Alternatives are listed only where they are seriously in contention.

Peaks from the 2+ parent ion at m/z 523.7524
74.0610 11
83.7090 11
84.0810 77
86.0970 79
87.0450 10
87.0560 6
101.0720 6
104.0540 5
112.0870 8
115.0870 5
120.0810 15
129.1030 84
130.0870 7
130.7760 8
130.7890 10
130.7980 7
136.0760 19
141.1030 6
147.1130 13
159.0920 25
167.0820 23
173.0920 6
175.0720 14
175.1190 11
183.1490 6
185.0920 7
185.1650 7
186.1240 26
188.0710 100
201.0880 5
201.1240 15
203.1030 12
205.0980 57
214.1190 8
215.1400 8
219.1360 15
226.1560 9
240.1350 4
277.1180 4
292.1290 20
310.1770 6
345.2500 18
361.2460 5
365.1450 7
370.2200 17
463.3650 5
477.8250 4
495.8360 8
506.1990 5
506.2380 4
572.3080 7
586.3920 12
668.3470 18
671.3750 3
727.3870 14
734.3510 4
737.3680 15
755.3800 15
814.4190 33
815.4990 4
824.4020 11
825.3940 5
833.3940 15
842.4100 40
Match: NVRPSNSSW
Conf.: near certain
Precursor mass error: -3.7 ppm | Intensity explained: 31% | Cleavages seen: 5 of 8 | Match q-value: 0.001 | Protein: Trinucleotide repeat-containing gene 6B protein (TNRC6B, Q9UPQ9) | Taxon: Homo sapiens | Stretches of unproven order: N1-V2, P4-N6
Assignments:
87.0560,a1
112.0870,imm. R-NH3
159.0920,imm. W
186.1240,a2
205.0980,y1
214.1190,b2
292.1290,y2
370.2200,b3
668.3470,b6
727.3870,a7
737.3680,b7-H2O
755.3800,b7
814.4190,a8
824.4020,b8-H2O
833.3940,y7
842.4100,b8

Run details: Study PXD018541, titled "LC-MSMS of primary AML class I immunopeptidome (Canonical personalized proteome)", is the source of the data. Sample from Homo sapiens. Sample conditions: material: leukemic blasts; clinical group: acute myeloid leukemia; extract: MHC class I peptides. The peptides under study were measured in the absence of a protease digestion step. Data acquired on Q Exactive HF.